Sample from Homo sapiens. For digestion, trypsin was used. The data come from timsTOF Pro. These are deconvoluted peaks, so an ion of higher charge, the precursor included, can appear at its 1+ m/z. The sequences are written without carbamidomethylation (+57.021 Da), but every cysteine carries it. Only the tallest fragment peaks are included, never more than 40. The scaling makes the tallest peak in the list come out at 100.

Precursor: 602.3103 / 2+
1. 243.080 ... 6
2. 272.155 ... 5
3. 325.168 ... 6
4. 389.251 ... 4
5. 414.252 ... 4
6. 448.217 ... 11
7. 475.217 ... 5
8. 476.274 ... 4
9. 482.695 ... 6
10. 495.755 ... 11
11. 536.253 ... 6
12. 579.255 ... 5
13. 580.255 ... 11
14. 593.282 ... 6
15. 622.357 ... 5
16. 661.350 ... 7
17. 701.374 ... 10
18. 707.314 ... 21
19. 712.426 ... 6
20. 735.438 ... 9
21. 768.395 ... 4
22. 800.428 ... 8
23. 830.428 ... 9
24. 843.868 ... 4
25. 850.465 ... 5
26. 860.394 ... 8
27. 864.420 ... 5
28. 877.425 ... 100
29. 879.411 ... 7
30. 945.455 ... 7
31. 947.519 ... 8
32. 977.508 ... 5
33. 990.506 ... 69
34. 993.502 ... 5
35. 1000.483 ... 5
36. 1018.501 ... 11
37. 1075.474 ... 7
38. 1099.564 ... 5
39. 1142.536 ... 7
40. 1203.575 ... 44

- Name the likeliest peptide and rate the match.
  NVIGLQMGTN(+0.98)R 95%

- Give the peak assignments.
  877.425,y8
990.506,y9
707.314,y6
448.217,y4
495.755,y9++
860.394,y8-NH3
579.255,y5

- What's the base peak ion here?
  m/z 877.425 is identified as y8, representing the last 8 residues (GLQMGTNR), charge 1+.

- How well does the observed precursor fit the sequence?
  m/z calculated: 602.3112. Resulting error: -1.4 ppm.

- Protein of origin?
  Transgelin-2 (TAGLN2, P37802), residues 172 to 182.

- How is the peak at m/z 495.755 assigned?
  m/z 495.755 is labelled y9++, which refers to the last 9 residues (IGLQMGTNR), charge 2+.